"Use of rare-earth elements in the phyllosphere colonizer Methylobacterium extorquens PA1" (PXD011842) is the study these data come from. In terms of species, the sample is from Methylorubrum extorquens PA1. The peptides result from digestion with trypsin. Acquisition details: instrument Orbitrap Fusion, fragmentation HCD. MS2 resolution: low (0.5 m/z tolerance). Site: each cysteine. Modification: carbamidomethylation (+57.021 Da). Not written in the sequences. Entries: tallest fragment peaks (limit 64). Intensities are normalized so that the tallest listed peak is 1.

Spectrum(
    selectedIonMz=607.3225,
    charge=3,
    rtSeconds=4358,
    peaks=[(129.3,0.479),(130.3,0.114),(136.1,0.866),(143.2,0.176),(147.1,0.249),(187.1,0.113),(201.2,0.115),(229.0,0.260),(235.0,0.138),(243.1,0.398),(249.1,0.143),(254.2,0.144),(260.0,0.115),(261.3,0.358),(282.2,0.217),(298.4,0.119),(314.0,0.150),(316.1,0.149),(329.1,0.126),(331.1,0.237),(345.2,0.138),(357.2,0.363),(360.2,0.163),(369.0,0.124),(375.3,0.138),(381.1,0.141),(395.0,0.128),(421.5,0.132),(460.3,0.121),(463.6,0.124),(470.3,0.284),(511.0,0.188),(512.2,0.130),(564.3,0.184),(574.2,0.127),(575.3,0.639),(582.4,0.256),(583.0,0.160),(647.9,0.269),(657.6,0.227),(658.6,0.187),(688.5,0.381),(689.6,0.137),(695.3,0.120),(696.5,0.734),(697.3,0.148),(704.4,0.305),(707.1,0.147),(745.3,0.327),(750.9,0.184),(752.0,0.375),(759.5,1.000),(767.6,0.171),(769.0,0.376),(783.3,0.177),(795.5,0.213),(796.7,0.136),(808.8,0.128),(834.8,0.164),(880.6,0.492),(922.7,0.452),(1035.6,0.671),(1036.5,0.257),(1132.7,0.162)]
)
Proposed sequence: EGLEPMKLYAIDEAIK
Posterior probability: 0.99
Also possible: nothing close
Elemental formula: C82H134N18O26S
Mass error: +1.1 ppm
Share of listed intensity explained: 44%
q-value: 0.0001
Measured neutral mass: 1818.946 Da
Residues whose order the peaks leave open: E1-G2, L3-E4, A14-I15
Fragment matches: 136.1 -> immonium Y; 147.1 -> y1; 187.1 -> b2; 282.2 -> b3-H2O; 331.1 -> y3; 460.3 -> y4; 575.3 -> y5; 582.4 -> y10++; 647.9 -> y11++; 688.5 -> y6; 689.6 -> y6 isotope; 696.5 -> y12++; 745.3 -> b13++; 759.5 -> y7; 922.7 -> y8; 1035.6 -> y9; 1036.5 -> y9 isotope; 1132.7 -> b10